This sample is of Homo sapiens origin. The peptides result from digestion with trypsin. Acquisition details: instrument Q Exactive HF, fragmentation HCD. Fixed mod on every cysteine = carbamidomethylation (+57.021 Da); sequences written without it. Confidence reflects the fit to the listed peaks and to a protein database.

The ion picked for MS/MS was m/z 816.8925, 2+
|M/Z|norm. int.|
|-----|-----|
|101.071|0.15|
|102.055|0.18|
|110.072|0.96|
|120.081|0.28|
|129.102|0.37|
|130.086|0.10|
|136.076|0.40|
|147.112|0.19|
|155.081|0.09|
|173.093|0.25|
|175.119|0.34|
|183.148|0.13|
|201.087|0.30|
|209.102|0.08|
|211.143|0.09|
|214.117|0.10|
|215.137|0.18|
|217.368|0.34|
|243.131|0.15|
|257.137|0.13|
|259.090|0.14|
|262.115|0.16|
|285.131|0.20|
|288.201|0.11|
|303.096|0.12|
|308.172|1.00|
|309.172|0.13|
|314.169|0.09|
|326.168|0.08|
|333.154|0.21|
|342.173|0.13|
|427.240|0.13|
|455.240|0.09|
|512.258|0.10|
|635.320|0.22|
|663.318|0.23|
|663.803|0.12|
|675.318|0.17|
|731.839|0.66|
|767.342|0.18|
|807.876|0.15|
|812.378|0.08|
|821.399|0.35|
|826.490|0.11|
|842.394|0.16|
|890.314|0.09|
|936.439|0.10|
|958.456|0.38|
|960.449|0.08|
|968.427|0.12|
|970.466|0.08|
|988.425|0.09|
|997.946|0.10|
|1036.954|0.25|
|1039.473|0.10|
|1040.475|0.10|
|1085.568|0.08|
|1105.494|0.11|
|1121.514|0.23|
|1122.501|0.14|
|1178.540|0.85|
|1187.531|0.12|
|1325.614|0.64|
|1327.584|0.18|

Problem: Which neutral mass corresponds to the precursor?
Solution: Take the m/z, subtract 1.00728, multiply what remains by 2, and you get 1631.770 Da.

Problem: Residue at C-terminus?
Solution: R, arginine.

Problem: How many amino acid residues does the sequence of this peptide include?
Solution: Its length is 13 residues.

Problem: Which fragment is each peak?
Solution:
- y1, 175.119
- y5, 635.320
- y6, 821.399
- y7, 958.456
- y8, 1121.514
- y9, 1178.540
- y10, 1325.614
- y10(2+), 663.318
- y11(2+), 731.839
- b3, 308.172
- b4, 455.240
- b5, 512.258
- b6, 675.318
- b7, 812.378
- parent-H2O(2+), 807.876
- internal AH, 209.102
- imm(E), 102.055
- imm(H), 110.072
- imm(F), 120.081
- imm(Y), 136.076

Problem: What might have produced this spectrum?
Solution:
1. VAHFGYHWSLMER | very strong